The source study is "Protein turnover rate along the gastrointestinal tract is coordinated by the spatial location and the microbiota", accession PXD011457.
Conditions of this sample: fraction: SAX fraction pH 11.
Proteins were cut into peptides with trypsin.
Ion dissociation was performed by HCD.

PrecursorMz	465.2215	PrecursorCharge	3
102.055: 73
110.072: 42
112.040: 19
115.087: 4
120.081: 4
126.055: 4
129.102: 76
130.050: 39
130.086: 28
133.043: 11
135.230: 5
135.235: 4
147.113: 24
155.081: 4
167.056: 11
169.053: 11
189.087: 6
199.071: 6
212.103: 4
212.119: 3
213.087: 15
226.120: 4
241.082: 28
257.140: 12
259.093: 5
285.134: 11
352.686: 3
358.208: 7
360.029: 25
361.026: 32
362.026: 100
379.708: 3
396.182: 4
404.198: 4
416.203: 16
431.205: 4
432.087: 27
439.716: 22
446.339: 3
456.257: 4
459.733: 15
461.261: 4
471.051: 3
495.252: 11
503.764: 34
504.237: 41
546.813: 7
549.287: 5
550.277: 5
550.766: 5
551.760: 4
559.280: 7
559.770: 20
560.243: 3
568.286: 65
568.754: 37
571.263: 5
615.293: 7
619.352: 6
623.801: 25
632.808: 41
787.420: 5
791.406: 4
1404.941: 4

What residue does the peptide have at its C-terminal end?
Lysine [K].

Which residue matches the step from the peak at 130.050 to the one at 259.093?
Between the peaks lies a gap of 129.043, matching glutamate (E), for which the residue mass is 129.043.

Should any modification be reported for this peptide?
Yes. Modification entry: acetylation on the N-terminus and carbamidomethylation on C5.

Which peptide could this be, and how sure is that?
[+42.0106]-SEEAC[+57.0215]RTRSQK
Reliability: 0.99

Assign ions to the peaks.
102.055 a1 | 129.102 y1-H2O | 130.050 b1 | 130.086 y1-NH3 | 133.043 imm. C(cam) | 147.113 y1 | 241.082 b2-H2O | 259.093 b2 | 459.733 y7-NH3^2 | 495.252 y8-NH3^2 | 503.764 y8^2 | 559.280 y9-H2O^2 | 559.770 y9-NH3^2 | 560.243 b9^2 | 568.286 y9^2 | 619.352 y5 | 623.801 y10-H2O^2 | 632.808 y10^2

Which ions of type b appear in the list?
b1, b2 and b9.

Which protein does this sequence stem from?
Transcriptional repressor p66 alpha (Gatad2a, Q8CHY6), residues 2 to 12.